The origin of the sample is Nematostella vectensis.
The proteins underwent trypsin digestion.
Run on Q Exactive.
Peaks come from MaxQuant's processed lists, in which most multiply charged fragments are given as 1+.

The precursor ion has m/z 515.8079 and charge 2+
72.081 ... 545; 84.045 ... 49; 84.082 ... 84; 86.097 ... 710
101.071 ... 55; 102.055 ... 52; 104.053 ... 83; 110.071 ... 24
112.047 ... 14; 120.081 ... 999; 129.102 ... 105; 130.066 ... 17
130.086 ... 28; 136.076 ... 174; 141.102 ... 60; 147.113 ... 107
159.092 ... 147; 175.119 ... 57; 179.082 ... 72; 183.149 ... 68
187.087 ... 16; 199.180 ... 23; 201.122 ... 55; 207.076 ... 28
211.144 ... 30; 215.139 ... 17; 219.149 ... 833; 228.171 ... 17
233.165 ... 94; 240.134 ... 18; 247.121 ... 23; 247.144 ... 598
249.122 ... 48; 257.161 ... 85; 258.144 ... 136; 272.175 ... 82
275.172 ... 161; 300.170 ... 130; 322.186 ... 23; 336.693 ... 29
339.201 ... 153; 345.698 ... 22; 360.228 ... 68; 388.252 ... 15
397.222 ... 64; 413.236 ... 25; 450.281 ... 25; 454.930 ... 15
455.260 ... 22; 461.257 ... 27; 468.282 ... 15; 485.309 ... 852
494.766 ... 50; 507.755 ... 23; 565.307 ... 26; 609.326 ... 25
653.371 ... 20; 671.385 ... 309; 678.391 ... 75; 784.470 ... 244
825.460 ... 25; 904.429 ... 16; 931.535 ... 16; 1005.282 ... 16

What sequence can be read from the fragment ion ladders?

A neutral mass of 1029.601 Da follows from the precursor at m/z 515.8079 with charge 2+.

Here is the y series, read from the C-terminus and starting from water plus a proton (19.018):
y1 147.113: +128.095 = K
y2 275.172: +128.059 = Q
y3 388.252: +113.080 = L/I
y4 485.309: +97.057 = P
y5 671.385: +186.076 = W
y6 784.470: +113.085 = L/I
y7 931.535: +147.065 = F
Mass difference, last y ion to MH+: 99.07 = V

b ladder from the N-terminus, baseline proton = 1.007:
b2 247.144: +246.137 = a gap consistent with F + V
b3 360.228: +113.084 = L/I

The matching peptide is VFLWPIQK; 1029.601 Da is its calculated mass. The masses do not tell L from I, so that choice is not read from the ladders.

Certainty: 0.99
Peaks accounted for: 120.081 immonium F | 485.309 y4 | 219.149 a2 | 86.097 immonium L/I | 247.144 b2 | 72.081 immonium V | 671.385 y5 | 784.470 y6 | 275.172 y2 | 339.201 int(PIQ) | 159.092 immonium W | 258.144 y2-NH3 | 300.170 int(LW) | 147.113 y1 | 129.102 y1-H2O | 257.161 y2-H2O | 84.082 immonium K-NH3 | 272.175 int(LW-CO) | 183.149 int(PI-CO) | 360.228 b3 | 397.222 int(LWP) | 101.071 immonium Q | 84.045 immonium Q-NH3 | 211.144 int(PI) | 130.086 y1-NH3 | 931.535 y7 | 388.252 y3 | 468.282 y4-NH3